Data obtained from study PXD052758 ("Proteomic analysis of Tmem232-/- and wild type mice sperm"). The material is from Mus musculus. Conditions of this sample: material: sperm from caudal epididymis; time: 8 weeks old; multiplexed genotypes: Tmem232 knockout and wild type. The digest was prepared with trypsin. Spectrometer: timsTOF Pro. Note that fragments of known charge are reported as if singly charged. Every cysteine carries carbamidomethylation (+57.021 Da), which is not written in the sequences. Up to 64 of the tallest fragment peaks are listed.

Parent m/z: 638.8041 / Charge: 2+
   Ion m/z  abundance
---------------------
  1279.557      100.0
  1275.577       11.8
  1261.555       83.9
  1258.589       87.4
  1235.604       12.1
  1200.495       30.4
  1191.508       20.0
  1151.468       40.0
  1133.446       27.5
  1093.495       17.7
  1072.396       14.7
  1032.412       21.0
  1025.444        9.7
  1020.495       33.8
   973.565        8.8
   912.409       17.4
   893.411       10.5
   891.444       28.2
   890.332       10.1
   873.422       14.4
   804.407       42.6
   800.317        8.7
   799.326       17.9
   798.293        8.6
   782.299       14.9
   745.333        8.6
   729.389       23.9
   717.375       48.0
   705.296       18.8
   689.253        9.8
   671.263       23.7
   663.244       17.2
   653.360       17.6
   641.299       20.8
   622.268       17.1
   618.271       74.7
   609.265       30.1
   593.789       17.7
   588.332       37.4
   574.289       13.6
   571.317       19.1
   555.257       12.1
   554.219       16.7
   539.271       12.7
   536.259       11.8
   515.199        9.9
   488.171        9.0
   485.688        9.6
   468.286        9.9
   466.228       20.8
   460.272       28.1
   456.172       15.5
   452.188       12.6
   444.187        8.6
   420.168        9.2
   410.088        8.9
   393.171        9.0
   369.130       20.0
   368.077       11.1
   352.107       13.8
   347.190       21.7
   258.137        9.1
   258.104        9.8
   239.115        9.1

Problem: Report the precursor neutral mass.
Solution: Multiplying (m/z − 1.00728) by 2 gives a neutral mass of 1275.594 Da.

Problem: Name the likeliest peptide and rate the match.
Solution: QQESSEQLAEK
Confidence: secure

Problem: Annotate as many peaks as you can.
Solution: 717.375 y_6+; 804.407 y_7+; 588.332 y_5+; 1020.495 y_9+; 891.444 y_8+; 460.272 y_4+; 671.263 b_6-H2O+; 347.190 y_3+; 799.326 b_7-H2O+; 912.409 b_8-H2O+; 456.172 b_4-NH3+; 873.422 y_8-H2O+; 239.115 b_2-H2O+; 800.317 b_7-NH3+